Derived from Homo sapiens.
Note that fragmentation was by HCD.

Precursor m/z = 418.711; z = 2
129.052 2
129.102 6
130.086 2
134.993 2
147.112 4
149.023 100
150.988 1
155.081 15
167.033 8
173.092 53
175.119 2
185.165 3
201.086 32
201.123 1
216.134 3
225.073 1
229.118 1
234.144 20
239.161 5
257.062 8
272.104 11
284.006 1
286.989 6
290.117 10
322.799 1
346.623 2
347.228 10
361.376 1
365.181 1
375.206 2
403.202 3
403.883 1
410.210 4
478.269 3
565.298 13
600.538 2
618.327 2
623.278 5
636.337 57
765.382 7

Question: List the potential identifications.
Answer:
#1 AEASMISK: 99%

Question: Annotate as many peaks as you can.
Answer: 636.337 y_6, 173.092 a_2, 201.086 b_2, 234.144 y_2, 565.298 y_5, 272.104 ASM-H2O internal, 290.117 ASM internal, 347.228 y_3, 765.382 y_7, 129.102 y_1-H2O, 147.112 y_1, 216.134 y_2-H2O, 478.269 y_4, 403.202 ASMI internal, 618.327 y_6-H2O, 130.086 y_1-NH3, 201.123 IS internal

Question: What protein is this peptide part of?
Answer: Cullin-1 (CUL1, Q13616), residues 484 to 491.

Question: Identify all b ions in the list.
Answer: b2.

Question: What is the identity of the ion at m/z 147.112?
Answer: You are looking at y_1 at m/z 147.112, which corresponds to the last residue (K), charge 1+.